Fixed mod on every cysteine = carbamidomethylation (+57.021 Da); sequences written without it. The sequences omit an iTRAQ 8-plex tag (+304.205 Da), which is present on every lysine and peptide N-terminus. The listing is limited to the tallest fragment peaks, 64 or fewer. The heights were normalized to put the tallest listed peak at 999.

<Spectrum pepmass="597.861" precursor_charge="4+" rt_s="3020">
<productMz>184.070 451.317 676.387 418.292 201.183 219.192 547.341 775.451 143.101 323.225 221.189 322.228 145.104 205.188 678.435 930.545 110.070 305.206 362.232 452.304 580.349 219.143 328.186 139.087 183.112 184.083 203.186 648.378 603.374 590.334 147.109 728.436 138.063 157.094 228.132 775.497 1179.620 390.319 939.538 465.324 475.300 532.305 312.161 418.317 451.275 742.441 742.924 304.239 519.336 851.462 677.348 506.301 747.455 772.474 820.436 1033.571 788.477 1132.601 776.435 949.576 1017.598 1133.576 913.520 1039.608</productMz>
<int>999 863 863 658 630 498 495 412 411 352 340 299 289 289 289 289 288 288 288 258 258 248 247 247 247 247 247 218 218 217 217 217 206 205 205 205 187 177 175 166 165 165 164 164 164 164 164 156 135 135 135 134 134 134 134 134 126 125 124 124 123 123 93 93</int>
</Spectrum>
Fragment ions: {"b1": 418.292, "y1": 451.317, "a2": 519.336, "b2": 547.341, "a3": 648.378, "b3": 676.387, "y3": 678.435, "b7²⁺": 742.441, "a4": 747.455, "b4": 775.451, "y6-NH3": 1017.598}
Match: IEEVFKEVQNLK
Match probability: 99%
Elemental formula: C88[13C]21H182N25[15N]3O30
Cleavages seen: 7 of 11
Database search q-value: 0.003
Protein: Fibrinogen C-terminal domain-containing protein (FGL2, A0ABI7ZCD3)
Residues: 75-86
Organism: Felis catus
Residues the ladder does not order: F5-E7, V8-Q9, N10-L11

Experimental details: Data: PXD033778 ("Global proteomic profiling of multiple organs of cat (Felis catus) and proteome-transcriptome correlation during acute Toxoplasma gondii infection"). The sample was obtained from Felis catus. Protein cleavage by trypsin. Mass spectrometer used: TripleTOF 5600.